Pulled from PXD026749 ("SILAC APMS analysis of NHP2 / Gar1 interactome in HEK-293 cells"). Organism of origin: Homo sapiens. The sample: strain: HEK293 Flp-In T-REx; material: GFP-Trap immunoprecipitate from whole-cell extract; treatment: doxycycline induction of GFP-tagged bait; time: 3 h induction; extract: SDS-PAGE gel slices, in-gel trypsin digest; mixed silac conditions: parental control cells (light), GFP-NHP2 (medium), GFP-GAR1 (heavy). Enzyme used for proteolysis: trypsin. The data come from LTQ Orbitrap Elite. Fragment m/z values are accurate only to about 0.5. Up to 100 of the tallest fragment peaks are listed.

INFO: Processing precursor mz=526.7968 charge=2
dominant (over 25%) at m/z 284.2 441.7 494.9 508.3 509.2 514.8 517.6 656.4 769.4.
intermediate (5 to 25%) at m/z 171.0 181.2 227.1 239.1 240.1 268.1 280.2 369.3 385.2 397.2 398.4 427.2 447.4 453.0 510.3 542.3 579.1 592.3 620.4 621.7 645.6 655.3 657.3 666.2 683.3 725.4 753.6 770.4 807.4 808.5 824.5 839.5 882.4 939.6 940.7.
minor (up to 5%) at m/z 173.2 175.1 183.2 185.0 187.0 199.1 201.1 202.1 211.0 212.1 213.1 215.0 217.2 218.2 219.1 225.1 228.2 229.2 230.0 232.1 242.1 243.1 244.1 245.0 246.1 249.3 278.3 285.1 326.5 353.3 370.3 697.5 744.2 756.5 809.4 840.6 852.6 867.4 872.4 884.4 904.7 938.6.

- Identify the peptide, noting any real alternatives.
  IGLINDM[+15.9949]VR[+6.0201]
Match confidence: 99%
Close rivals: none

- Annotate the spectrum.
  b2 171.0, y1 181.2, y2 280.2, b3 284.2, a4 369.3, y6++ 385.2, b4 397.2, y3 427.2, y7++ 441.7, p-H2O++ 517.6, y4 542.3, y5 656.4, y5 M+1 657.3, y6 769.4, y6 M+1 770.4, b8 872.4, y7 882.4, y8 939.6, y8 M+1 940.7

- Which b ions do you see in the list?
  b2, b3, b4 and b8.

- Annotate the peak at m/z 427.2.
  m/z 427.2 = y3; the last 3 residues (MVR), charge 1+.

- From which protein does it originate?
  Eukaryotic translation initiation factor 3 subunit A (EIF3A, Q14152), residues 368 to 376.